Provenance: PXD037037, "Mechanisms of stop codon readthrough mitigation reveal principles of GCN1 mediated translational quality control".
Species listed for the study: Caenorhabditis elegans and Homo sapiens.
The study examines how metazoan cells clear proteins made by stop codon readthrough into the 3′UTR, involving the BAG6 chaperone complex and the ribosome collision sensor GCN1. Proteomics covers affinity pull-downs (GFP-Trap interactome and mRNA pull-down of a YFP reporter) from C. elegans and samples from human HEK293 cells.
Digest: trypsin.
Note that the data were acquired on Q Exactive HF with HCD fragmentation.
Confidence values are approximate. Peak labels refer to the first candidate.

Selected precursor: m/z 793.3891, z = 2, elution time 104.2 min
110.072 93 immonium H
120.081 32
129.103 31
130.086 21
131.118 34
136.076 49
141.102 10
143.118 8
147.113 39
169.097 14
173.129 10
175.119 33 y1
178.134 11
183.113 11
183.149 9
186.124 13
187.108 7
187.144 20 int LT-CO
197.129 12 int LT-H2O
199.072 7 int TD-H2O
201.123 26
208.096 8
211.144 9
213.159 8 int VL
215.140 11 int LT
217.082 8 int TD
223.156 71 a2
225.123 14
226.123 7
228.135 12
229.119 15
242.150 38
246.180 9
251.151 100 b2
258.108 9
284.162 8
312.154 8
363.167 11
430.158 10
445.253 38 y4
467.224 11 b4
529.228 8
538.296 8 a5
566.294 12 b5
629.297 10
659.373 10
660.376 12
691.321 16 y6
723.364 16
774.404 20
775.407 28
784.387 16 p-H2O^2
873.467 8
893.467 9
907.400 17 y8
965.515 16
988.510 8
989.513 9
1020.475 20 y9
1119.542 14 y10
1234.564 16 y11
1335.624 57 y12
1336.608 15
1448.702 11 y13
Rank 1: HLTDVLTDMDGNVR
Match confidence: 0.99
Modifications: none; Bonds covered: 9 of 13; Observed mass: 1584.764 Da